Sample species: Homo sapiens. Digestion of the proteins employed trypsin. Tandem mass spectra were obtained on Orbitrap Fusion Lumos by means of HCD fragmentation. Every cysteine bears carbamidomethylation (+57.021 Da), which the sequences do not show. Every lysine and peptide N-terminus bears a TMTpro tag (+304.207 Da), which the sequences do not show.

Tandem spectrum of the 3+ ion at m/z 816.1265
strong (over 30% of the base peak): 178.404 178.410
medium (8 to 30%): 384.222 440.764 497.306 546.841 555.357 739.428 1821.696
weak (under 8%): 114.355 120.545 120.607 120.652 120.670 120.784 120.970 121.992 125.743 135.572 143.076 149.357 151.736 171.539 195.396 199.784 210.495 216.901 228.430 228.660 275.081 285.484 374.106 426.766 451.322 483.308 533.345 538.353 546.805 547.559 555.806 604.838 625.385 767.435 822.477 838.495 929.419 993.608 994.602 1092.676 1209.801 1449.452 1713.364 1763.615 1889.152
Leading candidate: HLPDILVINCEVNSSK
Match confidence: confident
Error: +1.2 ppm
Share of listed intensity explained: 28%
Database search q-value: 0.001
Protein: PAN2-PAN3 deadenylation complex catalytic subunit PAN2 (PAN2, Q504Q3)
Species: Homo sapiens
Measured neutral mass: 2445.358 Da
Fragment matches: 451.322: y1 | 538.353: y2 | 625.385: y3 | 739.428: y4 | 838.495: y5 | 555.357: b2 | 767.435: b4 | 384.222: b4(2+) | 440.764: b5(2+) | 993.608: b6 | 497.306: b6(2+) | 1092.676: b7 | 546.841: b7(2+)